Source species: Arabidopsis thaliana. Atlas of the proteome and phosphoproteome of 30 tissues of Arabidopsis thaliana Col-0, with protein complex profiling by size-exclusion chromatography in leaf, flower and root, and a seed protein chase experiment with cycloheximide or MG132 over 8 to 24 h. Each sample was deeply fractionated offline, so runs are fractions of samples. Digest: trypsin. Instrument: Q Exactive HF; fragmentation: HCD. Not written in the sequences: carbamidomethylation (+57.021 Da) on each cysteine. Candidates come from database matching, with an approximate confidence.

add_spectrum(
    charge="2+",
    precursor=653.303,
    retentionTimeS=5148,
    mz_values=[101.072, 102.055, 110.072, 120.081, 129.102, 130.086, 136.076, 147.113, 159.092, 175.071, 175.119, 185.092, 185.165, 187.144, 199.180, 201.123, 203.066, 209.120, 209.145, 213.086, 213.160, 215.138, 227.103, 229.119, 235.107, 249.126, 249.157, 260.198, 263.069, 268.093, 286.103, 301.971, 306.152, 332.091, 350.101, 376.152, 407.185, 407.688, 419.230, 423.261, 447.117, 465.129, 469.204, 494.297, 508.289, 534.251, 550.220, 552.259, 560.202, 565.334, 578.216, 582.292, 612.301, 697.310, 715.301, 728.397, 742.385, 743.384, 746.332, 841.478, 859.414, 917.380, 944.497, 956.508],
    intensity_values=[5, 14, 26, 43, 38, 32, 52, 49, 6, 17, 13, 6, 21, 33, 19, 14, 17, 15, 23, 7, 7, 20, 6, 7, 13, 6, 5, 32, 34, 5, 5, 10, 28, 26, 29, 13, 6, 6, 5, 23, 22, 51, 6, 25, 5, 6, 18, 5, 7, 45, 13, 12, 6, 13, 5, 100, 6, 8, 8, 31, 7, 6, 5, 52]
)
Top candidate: DSM[Oxidation]DLYAAYIK
ID confidence: very high
Mods: oxidation on M3
Monoisotopic mass: 1304.5959 Da
Explained intensity: 65%
Backbone bonds with an ion: 9 of 10
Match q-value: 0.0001
Source protein: Soluble inorganic pyrophosphatase 2 (PPA2, P21216)
Position in protein: 203-213
Protein's organism: Arabidopsis thaliana
Precursor neutral mass: 1304.591 Da
Order taken from the database: D1-S2
Annotation: [(728.397, "y6"), (956.508, "y8"), (136.076, "Imm-Y"), (465.129, "b4"), (147.113, "y1"), (565.334, "y5"), (129.102, "y1-H2O"), (263.069, "int M[Oxidation]D"), (260.198, "y2"), (130.086, "y1-NH3"), (841.478, "y7"), (350.101, "b3"), (332.091, "b3-H2O"), (494.297, "y4"), (423.261, "y3"), (447.117, "b4-H2O"), (550.220, "a5"), (175.071, "a2"), (203.066, "b2"), (201.123, "int DL-CO"), (578.216, "b5"), (235.107, "int YA"), (376.152, "int M[Oxidation]DL"), (229.119, "int DL"), (560.202, "b5-H2O"), (469.204, "int YAAY"), (419.230, "int LYAA"), (286.103, "b3-CH4SO")]